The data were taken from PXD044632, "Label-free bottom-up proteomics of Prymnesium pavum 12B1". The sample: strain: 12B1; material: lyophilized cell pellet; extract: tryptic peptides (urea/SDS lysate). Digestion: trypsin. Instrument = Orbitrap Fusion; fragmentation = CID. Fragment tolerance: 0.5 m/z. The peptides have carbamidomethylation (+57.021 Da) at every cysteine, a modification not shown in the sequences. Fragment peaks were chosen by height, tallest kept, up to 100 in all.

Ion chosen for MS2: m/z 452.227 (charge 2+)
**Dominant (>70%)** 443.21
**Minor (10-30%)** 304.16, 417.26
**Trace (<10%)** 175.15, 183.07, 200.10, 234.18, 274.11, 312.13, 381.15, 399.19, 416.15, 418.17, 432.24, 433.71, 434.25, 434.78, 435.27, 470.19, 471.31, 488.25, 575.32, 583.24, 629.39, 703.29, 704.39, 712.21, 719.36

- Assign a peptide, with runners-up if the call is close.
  {"QAESAIER": "99%"}

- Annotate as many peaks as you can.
  175.15  y1+
304.16  y2+
312.13  b3-NH3+
416.15  b4+
417.26  y3+
418.17  y3+ isotope
443.21  parent-H2O++
488.25  y4+
575.32  y5+
583.24  b6-NH3+
704.39  y6+

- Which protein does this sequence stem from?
  Cell division protein FtsZ (AB1Y20_002666, A0AB34JC20), residues 185 to 192.

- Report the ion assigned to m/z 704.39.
  The annotation at m/z 704.39 is y6+, which stands for the last 6 residues (ESAIER), charge 1+.